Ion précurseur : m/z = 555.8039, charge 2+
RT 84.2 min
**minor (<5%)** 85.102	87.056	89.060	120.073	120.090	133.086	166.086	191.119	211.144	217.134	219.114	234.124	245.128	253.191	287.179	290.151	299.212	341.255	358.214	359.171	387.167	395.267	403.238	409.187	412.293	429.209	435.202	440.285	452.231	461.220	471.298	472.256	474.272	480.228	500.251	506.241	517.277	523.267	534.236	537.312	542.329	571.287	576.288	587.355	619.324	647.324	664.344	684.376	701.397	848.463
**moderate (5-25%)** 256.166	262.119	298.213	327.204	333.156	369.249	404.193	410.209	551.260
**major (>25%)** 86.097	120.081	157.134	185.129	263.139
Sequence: ALLAAFNFPF
Probability correct: 99%
Mass error: +2.1 ppm; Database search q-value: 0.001; Source protein: Large ribosomal subunit protein uL5 (rplE, Q7MYG3); Protein positions: 168-177; Measured neutral mass: 1109.593 Da; Residues the ladder does not order: A1-L2
Labelled peaks:
ion	m/z
y2+	263.139
immonium L/I	86.097
a2+	157.134
b2+	185.129
immonium F	120.081
b3+	298.213
internal AFN	333.156
internal FN	262.119
y3+	410.209
internal LAA	256.166
b4+	369.249
internal AAFN	404.193
b5+	440.285
internal FNF	409.187
internal AFNF	480.228
y2-H2O+	245.128
immonium N	87.056
b7+	701.397
y4-H2O+	506.241
a5+	412.293
y1+	166.086
b8+	848.463
b6+	587.355
internal FN-CO	234.124
b7-NH3+	684.376
internal AF	219.114
internal AAF	290.151
a4+	341.255
b3+ 13C	299.212
internal NFP	359.171
internal LAAF	403.238
internal AF-CO	191.119

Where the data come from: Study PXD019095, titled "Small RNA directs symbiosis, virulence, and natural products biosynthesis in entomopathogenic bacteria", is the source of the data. Taxon: Photorhabdus laumondii. Protease: trypsin. Instrument for these spectra: Q Exactive.